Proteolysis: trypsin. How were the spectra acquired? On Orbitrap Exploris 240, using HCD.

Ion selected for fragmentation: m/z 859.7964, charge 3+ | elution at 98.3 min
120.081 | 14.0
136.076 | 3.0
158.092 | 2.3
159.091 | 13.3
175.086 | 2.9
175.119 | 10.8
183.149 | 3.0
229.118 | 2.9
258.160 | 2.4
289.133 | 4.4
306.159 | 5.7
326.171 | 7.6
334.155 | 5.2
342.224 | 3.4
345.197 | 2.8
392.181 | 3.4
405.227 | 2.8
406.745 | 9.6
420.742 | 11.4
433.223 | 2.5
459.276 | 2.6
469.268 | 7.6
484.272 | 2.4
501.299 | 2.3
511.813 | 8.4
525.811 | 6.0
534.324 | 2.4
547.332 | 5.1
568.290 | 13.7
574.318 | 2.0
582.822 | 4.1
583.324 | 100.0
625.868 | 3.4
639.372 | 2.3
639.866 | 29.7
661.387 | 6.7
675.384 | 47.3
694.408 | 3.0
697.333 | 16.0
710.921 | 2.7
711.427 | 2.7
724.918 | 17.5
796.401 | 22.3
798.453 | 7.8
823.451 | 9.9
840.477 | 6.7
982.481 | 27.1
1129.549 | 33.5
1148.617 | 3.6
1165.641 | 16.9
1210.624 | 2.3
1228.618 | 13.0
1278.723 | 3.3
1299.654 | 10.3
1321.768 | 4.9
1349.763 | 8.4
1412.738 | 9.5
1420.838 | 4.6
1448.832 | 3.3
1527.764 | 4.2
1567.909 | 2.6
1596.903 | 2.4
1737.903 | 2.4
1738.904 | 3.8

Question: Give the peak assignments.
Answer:
ion	m/z
y1 +R	175.12
y2 +M	306.16
y3 +V	405.23
y4 +Y	568.29
y5 +E	697.33
y6 +V	796.40
y7 +W	982.48
y8 +F	1129.55
y9 +V	1228.62
y10 +A	1299.65
y11 +L	1412.74
y12 +D	1527.76
y14 +PL	1737.90
b1 +[TMT6plex]-D	345.20
b2 +R	501.30
b5 +PIE	840.48
b5(2+)	420.74
b6(2+) +P	469.27
b7(2+) +L	525.81
b8 +D	1165.64
b8(2+)	583.32
b9 +L	1278.72
b9(2+)	639.87
b10 +A	1349.76
b10(2+)	675.38
b11 +V	1448.83
b11(2+)	724.92
b12(2+) +F	798.45
y1-NH3	158.09
y2-NH3	289.13
b2-NH3	484.27
b4-NH3	694.41
b5-NH3	823.45
b8-NH3	1148.62
b8-H2O(2+)	574.32
a10	1321.77
a11	1420.84
int. LD	229.12
int. PLD	326.17
int. FW	334.16
int. VEY	392.18
int. VFW	433.22
immonium F	120.08
immonium Y	136.08
immonium W	159.09
y14 M+1	1738.90

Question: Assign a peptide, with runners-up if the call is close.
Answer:
* [TMT6plex]-DRPIEPLDLAVFWVEYVMR, 99%

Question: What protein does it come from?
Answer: UDP-glucuronosyltransferase 1A7 (Ugt1a7, Q6ZQM8), residues 447 to 465 (other genes whose proteins hold it: 9).

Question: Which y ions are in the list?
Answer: y1, y2, y3, y4, y5, y6, y7, y8, y9, y10, y11, y12 and y14.